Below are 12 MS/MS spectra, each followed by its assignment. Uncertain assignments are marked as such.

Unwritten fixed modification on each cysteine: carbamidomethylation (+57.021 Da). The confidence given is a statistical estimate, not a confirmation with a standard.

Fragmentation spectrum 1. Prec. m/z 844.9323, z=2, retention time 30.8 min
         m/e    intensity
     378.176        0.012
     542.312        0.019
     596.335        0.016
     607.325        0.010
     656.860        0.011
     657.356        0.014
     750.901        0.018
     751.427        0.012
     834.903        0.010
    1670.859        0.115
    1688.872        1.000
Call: YVDVEHFSVPQGRR 0.60
Peak labels:
- 596.335: y5-NH3+

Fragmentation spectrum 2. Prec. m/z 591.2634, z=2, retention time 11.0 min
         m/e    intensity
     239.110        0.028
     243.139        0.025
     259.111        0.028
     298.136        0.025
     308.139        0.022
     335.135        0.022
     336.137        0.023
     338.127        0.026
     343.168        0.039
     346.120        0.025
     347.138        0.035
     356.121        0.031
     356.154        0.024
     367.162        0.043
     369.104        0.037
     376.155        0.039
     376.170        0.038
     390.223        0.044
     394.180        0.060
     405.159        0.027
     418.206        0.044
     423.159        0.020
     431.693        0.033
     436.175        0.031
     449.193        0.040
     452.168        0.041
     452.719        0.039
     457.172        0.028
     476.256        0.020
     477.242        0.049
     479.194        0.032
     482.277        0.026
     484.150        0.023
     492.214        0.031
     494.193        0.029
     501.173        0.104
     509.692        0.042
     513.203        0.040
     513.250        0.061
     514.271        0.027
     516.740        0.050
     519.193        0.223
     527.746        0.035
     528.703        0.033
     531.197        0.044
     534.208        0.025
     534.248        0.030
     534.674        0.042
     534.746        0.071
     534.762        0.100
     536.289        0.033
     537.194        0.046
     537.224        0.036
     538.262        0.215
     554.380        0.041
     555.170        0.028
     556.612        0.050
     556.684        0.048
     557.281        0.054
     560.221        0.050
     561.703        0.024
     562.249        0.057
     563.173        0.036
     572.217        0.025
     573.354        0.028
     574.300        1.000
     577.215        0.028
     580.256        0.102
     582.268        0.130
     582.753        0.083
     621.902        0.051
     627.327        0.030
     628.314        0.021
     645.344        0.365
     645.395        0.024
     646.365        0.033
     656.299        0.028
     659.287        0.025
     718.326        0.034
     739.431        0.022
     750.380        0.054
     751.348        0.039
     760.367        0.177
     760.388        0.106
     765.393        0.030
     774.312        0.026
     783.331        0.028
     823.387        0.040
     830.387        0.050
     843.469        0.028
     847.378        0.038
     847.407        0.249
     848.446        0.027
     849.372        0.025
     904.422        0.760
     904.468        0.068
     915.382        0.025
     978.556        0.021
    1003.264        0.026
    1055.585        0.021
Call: GGYGSDAPSTGGR 0.99
Peak labels:
- 477.242: y5+
- 574.300: y6+
- 645.344: y7+
- 760.367: y8+
- 847.378: y9+
- 904.422: y10+
- 452.719: y10++
- 534.248: y11++
- 335.135: b4+
- 537.194: b6+
- 557.281: y6-NH3+
- 627.327: y7-H2O+
- 628.314: y7-NH3+
- 830.387: y9-NH3+
- 519.193: b6-H2O+
- 774.312: b9-H2O+
- 582.268: precursor-H2O++
- 582.753: precursor-NH3++
- 343.168: int. PSTG

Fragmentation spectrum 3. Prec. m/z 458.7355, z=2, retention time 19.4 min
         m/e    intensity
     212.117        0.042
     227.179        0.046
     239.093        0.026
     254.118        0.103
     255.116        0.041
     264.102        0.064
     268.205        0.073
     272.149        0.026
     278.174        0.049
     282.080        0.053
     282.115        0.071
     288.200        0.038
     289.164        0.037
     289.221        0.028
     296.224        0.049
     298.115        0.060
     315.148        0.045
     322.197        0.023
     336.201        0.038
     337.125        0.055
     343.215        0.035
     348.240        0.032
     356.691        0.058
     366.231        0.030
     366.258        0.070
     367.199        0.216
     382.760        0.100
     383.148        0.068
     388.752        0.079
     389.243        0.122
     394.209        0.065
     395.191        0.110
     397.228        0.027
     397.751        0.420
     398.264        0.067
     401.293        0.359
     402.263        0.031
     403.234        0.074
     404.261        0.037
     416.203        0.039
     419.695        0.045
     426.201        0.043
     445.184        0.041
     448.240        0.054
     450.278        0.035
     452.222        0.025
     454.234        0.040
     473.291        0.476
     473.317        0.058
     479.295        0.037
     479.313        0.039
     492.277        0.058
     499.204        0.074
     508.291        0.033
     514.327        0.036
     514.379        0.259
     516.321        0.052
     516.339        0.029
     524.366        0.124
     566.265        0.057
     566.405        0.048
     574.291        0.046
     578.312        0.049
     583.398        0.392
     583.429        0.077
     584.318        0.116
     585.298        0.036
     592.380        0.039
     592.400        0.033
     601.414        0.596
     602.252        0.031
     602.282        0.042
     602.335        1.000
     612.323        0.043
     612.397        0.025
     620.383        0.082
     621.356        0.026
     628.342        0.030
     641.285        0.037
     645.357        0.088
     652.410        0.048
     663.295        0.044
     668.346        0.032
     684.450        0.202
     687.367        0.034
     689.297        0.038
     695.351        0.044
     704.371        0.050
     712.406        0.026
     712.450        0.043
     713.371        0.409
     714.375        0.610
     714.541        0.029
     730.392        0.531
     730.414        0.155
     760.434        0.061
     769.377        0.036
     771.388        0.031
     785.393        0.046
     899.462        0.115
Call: WQEALNR 0.85
Peak labels:
- 289.164: y2+
- 473.291: y4+
- 602.335: y5+
- 730.392: y6+
- 315.148: b2+
- 584.318: y5-H2O+
- 585.298: y5-NH3+
- 713.371: y6-NH3+
- 356.691: y6-H2O++
- 416.203: a3+

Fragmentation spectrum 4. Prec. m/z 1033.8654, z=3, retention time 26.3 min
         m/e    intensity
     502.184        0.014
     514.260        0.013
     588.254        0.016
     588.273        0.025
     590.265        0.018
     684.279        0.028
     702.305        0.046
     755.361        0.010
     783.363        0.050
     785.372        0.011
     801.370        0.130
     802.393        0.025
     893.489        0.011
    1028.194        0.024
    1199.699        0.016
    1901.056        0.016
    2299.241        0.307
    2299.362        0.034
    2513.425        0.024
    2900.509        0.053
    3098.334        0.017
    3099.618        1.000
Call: SIEEENVPTTVDSGAADTTVKSPEKKPAAK 0.60
Peak labels:
- 893.489: y18++
- 2299.241: y23+
- 588.254: b5+
- 702.305: b6+
- 801.370: b7+
- 684.279: b6-H2O+
- 783.363: b7-H2O+
- 1028.194: precursor-NH3+++
- 3099.618: precursor+
- 502.184: int. EEEN
- 514.260: int. PTTVD

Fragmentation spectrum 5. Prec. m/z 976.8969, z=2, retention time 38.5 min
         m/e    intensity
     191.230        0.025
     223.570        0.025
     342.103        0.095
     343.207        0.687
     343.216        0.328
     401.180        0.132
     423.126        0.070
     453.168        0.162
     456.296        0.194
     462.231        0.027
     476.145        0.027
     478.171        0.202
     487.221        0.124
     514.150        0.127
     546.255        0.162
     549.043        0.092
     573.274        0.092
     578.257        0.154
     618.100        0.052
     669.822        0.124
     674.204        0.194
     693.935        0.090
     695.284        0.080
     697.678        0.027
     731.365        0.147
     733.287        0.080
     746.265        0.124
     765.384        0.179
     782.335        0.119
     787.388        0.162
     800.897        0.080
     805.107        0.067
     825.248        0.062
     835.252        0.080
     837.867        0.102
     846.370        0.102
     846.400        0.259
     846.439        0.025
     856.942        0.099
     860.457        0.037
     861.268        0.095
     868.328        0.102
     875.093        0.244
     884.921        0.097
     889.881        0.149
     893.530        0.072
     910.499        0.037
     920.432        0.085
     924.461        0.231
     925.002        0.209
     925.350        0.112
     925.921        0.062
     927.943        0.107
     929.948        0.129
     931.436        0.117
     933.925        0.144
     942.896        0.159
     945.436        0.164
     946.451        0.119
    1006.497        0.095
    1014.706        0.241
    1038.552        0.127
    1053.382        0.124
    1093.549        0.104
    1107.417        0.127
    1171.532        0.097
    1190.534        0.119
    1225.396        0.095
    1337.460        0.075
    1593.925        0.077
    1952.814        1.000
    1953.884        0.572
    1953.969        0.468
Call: GVDEDDDDFVDDCLPAR 0.90
Peak labels:
- 343.207: y3+
- 456.296: y4+
- 731.365: y6+
- 846.370: y7+
- 945.436: y8+
- 861.268: b8+
- 1107.417: b10+
- 1337.460: b12+
- 1190.534: y10-NH3+

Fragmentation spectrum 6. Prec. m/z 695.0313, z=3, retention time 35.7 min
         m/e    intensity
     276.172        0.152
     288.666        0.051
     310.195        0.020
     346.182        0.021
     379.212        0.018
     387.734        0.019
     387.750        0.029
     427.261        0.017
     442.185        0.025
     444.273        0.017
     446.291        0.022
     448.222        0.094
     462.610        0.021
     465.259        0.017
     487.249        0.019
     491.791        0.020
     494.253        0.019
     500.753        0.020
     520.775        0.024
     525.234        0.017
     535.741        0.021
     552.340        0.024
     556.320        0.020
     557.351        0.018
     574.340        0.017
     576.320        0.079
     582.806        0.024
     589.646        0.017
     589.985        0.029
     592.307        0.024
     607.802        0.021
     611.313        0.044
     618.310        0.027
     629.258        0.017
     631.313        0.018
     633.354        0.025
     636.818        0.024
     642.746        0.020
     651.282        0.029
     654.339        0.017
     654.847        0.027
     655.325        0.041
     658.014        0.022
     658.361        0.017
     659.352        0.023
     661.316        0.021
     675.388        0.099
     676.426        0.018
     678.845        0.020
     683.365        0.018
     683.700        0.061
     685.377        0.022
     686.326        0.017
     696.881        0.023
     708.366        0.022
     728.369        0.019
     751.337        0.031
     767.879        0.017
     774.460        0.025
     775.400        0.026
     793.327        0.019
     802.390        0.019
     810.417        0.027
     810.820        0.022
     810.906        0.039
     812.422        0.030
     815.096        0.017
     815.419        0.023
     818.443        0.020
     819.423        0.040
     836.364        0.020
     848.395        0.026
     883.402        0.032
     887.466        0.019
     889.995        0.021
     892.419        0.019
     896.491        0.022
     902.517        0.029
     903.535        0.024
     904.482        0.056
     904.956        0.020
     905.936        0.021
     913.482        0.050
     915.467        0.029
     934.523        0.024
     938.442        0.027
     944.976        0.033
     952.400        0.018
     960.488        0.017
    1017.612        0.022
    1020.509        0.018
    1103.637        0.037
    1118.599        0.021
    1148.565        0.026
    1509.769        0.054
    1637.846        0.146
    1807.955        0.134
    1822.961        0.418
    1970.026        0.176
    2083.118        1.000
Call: LFGKQDEYSLQVVKGDTR 0.99
Peak labels:
- 276.172: y2+
- 448.222: y4+
- 576.320: y5+
- 288.666: y5++
- 675.388: y6+
- 774.460: y7+
- 387.734: y7++
- 902.517: y8+
- 633.354: y11++
- 1509.769: y13+
- 1637.846: y14+
- 819.423: y14++
- 1822.961: y16+
- 1970.026: y17+
- 574.340: b5+
- 818.443: b14++
- 1807.955: b16+
- 904.482: b16++
- 658.361: y6-NH3+
- 810.417: y14-H2O++
- 810.906: y14-NH3++
- 2083.118: precursor+

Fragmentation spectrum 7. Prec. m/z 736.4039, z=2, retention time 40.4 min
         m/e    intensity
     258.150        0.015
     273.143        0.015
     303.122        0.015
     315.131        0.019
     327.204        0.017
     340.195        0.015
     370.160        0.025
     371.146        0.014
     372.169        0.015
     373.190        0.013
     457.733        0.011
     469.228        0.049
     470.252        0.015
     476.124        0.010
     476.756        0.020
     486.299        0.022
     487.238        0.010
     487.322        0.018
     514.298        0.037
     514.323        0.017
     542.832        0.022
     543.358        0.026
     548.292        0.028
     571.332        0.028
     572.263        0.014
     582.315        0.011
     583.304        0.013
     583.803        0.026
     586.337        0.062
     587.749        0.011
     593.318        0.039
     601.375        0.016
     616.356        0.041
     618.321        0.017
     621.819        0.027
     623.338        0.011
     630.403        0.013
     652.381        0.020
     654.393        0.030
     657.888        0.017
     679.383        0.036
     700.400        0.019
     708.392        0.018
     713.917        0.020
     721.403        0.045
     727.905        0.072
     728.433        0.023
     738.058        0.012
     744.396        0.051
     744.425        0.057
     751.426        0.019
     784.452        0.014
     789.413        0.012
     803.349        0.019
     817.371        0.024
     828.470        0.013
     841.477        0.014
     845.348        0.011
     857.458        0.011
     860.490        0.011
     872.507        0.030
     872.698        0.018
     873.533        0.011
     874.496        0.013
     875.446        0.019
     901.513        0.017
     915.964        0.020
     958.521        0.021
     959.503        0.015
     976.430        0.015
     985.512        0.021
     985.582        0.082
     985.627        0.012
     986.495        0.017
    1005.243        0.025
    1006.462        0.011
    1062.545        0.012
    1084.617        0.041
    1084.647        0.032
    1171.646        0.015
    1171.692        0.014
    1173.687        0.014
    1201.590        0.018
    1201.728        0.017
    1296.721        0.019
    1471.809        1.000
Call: NWSVLKETPELR 0.99
Peak labels:
- 514.298: y4+
- 744.396: y6+
- 872.507: y7+
- 985.582: y8+
- 1084.647: y9+
- 542.832: y9++
- 1171.646: y10+
- 586.337: y10++
- 679.383: y11++
- 487.238: b4+
- 857.458: b7+
- 958.521: b8+
- 370.160: b3-H2O+
- 371.146: b3-NH3+
- 469.228: b4-H2O+
- 582.315: b5-H2O+
- 583.803: b10-H2O++
- 727.905: precursor-NH3++
- 1471.809: precursor+

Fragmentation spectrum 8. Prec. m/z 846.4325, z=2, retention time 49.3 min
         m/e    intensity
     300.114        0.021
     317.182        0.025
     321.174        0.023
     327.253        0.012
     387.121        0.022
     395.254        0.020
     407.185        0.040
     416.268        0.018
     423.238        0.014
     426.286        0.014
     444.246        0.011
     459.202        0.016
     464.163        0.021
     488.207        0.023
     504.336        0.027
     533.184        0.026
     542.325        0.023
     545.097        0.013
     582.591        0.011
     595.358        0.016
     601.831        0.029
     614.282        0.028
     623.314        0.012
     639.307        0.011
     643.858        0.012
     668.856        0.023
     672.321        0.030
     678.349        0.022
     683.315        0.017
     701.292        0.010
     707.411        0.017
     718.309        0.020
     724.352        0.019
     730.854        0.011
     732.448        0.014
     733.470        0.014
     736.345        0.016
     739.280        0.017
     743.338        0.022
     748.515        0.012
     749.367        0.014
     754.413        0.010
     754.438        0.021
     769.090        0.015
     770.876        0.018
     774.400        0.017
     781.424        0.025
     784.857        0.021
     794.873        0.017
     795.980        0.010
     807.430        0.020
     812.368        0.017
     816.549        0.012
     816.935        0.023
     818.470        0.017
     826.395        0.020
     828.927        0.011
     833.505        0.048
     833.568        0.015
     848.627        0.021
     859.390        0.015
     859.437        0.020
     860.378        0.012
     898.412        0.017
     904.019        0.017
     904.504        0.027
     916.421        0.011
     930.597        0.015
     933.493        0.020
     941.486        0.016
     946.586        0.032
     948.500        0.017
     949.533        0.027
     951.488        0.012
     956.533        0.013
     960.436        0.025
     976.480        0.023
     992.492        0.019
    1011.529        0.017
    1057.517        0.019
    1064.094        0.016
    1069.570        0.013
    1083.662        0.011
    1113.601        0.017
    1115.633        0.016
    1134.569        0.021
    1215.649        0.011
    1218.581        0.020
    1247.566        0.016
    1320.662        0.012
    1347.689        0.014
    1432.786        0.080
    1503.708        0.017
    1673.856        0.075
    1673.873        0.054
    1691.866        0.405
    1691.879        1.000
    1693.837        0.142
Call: CVFSDHLTPILAYR 0.90
Peak labels:
- 732.448: y6+
- 833.505: y7+
- 946.586: y8+
- 542.325: y9++
- 1432.786: y12+
- 407.185: b3+
- 859.390: b7+
- 960.436: b8+
- 668.856: b12-H2O++
- 1691.879: precursor+

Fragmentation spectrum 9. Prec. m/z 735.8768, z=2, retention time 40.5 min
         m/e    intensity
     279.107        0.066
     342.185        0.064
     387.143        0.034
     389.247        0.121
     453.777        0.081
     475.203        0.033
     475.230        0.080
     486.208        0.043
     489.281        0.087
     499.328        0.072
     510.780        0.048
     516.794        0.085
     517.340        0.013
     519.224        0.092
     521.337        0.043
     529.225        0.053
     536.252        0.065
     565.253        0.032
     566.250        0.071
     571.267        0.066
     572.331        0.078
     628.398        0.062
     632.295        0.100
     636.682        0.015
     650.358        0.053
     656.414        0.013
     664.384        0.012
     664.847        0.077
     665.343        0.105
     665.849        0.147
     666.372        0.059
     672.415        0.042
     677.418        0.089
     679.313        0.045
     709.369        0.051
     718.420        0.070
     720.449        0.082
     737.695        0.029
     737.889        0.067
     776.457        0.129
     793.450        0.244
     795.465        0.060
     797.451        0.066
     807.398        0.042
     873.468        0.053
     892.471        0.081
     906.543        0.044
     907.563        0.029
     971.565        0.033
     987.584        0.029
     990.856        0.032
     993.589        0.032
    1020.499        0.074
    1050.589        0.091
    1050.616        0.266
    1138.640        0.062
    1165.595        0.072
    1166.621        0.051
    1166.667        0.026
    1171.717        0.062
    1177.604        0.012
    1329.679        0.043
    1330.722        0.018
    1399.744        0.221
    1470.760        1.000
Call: AAYDGSLFEKLEK 0.99
Peak labels:
- 389.247: y3+
- 517.340: y4+
- 793.450: y6+
- 906.543: y7+
- 453.777: y7++
- 993.589: y8+
- 1050.589: y9+
- 1165.595: y10+
- 664.847: y11++
- 1399.744: y12+
- 499.328: y4-H2O+
- 516.794: y9-H2O++
- 1177.604: b11-H2O+
- 1470.760: precursor+
- 665.343: y11++ isotope
- 665.849: y11++ 2nd isotope

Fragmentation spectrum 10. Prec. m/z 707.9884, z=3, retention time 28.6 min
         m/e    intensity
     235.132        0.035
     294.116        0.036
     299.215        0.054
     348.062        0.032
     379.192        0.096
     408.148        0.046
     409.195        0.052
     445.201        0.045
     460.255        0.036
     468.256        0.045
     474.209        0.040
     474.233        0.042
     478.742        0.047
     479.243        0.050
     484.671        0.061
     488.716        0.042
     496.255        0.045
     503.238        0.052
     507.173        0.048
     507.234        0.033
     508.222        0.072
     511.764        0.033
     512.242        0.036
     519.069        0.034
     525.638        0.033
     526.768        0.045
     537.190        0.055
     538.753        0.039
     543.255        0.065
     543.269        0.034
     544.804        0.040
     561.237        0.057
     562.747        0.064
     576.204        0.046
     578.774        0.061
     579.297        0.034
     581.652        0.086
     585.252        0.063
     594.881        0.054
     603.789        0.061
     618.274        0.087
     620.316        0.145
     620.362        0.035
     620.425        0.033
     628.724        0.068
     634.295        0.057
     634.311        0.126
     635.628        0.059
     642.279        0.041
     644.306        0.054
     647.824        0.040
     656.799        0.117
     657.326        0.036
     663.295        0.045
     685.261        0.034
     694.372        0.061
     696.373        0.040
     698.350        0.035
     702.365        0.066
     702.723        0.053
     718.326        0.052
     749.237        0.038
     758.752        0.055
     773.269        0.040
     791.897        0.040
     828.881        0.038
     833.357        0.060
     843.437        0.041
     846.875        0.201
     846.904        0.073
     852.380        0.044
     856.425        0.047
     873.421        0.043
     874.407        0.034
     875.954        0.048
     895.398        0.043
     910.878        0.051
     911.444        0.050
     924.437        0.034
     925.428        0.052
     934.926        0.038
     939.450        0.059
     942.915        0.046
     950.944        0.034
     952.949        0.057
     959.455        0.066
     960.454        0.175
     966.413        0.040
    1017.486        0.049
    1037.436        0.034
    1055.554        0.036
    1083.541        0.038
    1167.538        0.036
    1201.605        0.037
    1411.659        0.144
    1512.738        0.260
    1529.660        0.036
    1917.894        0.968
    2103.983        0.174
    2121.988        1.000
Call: GFPKYEDEAEAQHLECAK 0.90
Peak labels:
- 507.234: y4+
- 620.316: y5+
- 379.192: y6++
- 478.742: y8++
- 543.255: y9++
- 578.774: y10++
- 1529.660: y13+
- 846.875: y14++
- 1917.894: y16+
- 959.455: y16++
- 966.413: b8+
- 939.450: y8-NH3+
- 634.295: y11-H2O++
- 950.944: y16-NH3++
- 2121.988: precursor+
- 408.148: int. YED
- 474.209: int. LECA
- 537.190: int. YEDE
- 479.243: y8++ isotope

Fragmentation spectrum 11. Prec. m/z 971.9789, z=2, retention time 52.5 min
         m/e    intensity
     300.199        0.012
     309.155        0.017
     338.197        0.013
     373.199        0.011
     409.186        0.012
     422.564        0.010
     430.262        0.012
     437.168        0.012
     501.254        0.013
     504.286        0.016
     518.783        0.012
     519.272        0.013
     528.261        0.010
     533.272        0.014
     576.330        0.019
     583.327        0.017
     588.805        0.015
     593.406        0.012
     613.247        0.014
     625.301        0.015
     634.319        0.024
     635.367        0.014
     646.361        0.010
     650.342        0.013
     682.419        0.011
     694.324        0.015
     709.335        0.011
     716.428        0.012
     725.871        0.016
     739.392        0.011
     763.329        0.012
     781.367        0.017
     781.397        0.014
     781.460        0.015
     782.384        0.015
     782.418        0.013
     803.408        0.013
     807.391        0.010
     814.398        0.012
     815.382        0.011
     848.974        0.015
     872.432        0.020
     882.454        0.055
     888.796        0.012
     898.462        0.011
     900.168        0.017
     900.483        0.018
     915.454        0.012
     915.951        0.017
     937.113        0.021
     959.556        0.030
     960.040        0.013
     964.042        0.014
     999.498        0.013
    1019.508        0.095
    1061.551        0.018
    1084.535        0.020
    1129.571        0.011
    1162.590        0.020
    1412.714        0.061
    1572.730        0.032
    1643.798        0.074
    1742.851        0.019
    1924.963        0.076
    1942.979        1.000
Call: ISVACFFVHTFTSPSSR 0.90
Peak labels:
- 533.272: y5+
- 634.319: y6+
- 781.397: y7+
- 882.454: y8+
- 1019.508: y9+
- 1412.714: y12+
- 1572.730: y13+
- 1643.798: y14+
- 1742.851: y15+
- 915.454: y16++
- 300.199: b3+
- 1061.551: b9+
- 1162.590: b10+
- 501.254: y9-H2O++
- 807.391: b7-H2O+
- 1942.979: precursor+
- 915.951: y16++ isotope

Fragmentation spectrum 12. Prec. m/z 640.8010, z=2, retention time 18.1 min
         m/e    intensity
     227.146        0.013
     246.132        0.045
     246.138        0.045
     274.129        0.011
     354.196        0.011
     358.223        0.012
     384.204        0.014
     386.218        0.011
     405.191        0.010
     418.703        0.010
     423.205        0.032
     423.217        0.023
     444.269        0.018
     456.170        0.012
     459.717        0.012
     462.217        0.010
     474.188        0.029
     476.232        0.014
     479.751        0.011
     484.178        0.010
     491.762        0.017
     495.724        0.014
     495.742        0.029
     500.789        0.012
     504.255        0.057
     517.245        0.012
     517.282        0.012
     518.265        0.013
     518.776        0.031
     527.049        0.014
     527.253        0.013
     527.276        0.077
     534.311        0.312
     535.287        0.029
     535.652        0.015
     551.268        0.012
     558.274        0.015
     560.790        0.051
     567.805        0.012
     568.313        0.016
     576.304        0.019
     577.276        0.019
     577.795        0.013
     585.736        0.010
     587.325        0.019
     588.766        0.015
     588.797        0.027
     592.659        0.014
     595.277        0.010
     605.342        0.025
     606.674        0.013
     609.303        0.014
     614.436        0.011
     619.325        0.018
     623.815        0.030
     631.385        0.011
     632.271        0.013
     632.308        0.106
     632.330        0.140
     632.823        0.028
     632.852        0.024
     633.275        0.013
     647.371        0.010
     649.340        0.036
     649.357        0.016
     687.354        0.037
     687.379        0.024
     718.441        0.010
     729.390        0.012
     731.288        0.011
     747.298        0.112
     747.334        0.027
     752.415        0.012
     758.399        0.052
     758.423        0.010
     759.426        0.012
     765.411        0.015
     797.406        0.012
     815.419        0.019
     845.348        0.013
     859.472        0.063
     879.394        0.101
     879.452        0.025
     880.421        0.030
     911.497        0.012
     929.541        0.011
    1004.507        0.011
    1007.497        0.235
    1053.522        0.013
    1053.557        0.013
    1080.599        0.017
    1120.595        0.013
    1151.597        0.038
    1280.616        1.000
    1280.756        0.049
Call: CLKDDDPYVR 0.99
Peak labels:
- 534.311: y4+
- 649.340: y5+
- 879.394: y7+
- 1007.497: y8+
- 504.255: y8++
- 1120.595: y9+
- 560.790: y9++
- 274.129: b2+
- 517.245: b4+
- 632.271: b5+
- 747.298: b6+
- 517.282: y4-NH3+
- 632.308: y5-NH3+
- 747.334: y6-NH3+
- 495.724: y8-NH3++
- 384.204: b3-H2O+
- 246.132: a2+
- 474.188: int. KDDD

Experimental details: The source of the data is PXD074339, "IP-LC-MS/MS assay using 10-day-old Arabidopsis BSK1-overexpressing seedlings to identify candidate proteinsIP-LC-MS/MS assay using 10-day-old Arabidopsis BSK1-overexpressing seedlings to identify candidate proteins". Sample from Arabidopsis thaliana. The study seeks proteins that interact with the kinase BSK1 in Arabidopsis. Seedling proteins extracted in sucrose/Tris buffer, anti-GFP magnetic bead immunoprecipitation, DTT reduction, iodoacetamide alkylation, trypsin digestion; Easy-nLC 1200 coupled to timsTOF Pro LC-MS/MS. Sample conditions: material: seedlings; time: 10 days; extract: anti-GFP immunoprecipitation. Cleaved with trypsin. The mass spectrometer used was timsTOF Pro, with CID as the fragmentation method.